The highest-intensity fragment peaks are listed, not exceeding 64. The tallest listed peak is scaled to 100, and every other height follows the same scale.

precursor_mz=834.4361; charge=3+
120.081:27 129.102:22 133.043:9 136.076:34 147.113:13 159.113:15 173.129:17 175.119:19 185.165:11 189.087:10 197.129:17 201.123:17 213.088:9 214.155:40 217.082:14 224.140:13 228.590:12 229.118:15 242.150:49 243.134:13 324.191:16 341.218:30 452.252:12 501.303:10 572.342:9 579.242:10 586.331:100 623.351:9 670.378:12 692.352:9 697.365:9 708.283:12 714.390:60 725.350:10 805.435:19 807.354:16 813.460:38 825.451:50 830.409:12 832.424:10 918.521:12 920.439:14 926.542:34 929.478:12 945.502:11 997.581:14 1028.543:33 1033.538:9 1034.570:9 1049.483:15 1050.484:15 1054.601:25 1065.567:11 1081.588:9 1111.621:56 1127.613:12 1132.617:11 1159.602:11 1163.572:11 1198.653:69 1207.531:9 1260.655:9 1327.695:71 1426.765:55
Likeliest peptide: KNFEVVDLVDVNTPDLMAPVSAK (probable, 90%)
Modified residues: none
Monoisotopic mass: 2500.2883 Da
Precursor error: -0.7 ppm
Intensity explained: 16%
Cleavages seen: 7 of 22
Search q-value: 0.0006
Neutral mass: 2500.286 Da
Stretches of unproven order: K1-D7, V9-D10, V11-T13, P14-M17, P19-A22
Labelled peaks:
- 120.081: imm. F
- 129.102: y1-H2O+
- 147.113: y1+
- 201.123: y2-NH3+
- 242.150: y5-H2O++
- 501.303: y5+
- 572.342: y6+
- 832.424: b7+
- 945.502: b8+
- 1028.543: y10+
- 1159.602: b10+
Another precursor seems to contribute: SVDPTQTEYQGMIEIVEEGDMK, charge 3, m/z 833.72; its peaks: y5+ 579.242, y6+ 708.283, y7+ 807.354, y8+ 920.439, y9+ 1049.483

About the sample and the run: The origin of the sample is Homo sapiens. Sample details: material: stress granule immunoprecipitate; genotype: FUS P525L; treatment: anti-GFP pull-down (GFP-G3BP1); stress: sodium arsenite 0.5 mM. Protein cleavage by trypsin. Fragmentation was carried out by HCD, with Orbitrap Exploris 480 as the instrument.